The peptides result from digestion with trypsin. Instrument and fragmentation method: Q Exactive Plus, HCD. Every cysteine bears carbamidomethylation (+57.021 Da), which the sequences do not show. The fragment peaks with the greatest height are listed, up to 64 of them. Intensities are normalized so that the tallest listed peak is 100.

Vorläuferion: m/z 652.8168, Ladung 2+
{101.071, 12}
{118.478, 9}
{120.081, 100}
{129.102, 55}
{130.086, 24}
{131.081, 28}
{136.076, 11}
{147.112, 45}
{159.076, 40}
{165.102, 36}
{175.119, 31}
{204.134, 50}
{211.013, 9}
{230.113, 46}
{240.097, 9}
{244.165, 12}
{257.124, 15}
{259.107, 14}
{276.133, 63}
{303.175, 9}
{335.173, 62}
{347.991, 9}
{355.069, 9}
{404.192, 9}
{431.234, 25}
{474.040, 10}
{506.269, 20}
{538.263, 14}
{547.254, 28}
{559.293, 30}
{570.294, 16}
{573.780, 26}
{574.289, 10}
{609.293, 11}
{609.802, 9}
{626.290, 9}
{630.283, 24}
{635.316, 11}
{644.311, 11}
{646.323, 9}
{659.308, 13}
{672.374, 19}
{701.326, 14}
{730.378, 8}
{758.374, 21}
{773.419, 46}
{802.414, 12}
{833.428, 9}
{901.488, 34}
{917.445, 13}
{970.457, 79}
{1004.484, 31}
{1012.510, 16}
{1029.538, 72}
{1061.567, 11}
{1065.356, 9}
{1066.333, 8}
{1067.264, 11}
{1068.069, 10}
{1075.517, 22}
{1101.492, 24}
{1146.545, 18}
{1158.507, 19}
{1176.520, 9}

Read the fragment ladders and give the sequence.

The precursor is at m/z 652.8168, its charge is 2+, and its neutral mass is 1303.619 Da.

Here is the y series, read from the C-terminus and starting from water plus a proton (19.018):
y1 147.112: +128.094 = K
y2 204.134: +57.022 = G
y3 335.173: +131.039 = M
y5 547.254: +212.081 = tentatively D + P, order unknown
y6 646.323: +99.069 = V
y7 802.414: +156.091 = R
y8 917.445: +115.031 = D
y9 1004.484: +87.039 = S
y10 1075.517: +71.033 = A
y11 1146.545: +71.028 = A
From the final y ion to the full peptide (MH+): 158.08 = tentatively A + S, or G + T, order unknown

b ladder, read from the N-terminal end, beginning with a proton (1.007):
b2 159.076: +158.069 = tentatively A + S, or G + T, order unknown
b3 230.113: +71.037 = A
b 659.308: +429.195 = residues left unassigned
b 758.374: +99.066 = V
b 970.457: +212.083 = tentatively D + P, order unknown
b 1101.492: +131.035 = M
b 1158.507: +57.015 = G
MH+ - H2O - last b ion: 128.11 = K

That gives {158.069}AASDRV{212.083}MGK; these steps do not settle the rest.

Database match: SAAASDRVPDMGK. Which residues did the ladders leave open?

158.069: SA, 158.069 by calculation
212.083: PD, 212.080 by calculation
Its calculated mass is 1303.619 Da, and the precursor gives 1303.619.

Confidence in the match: 99%
Annotated peaks:
129.102: y1-H2O
130.086: y1-NH3
131.081: a2
147.112: y1
159.076: b2
204.134: y2
230.113: b3
335.173: y3
538.263: y10^2
547.254: y5
573.780: y11^2
609.293: y12^2
644.311: precursor-NH3^2
646.323: y6
659.308: b7
730.378: a8
758.374: b8
802.414: y7
917.445: y8
970.457: b10
1004.484: y9
1075.517: y10
1101.492: b11
1146.545: y11
1158.507: b12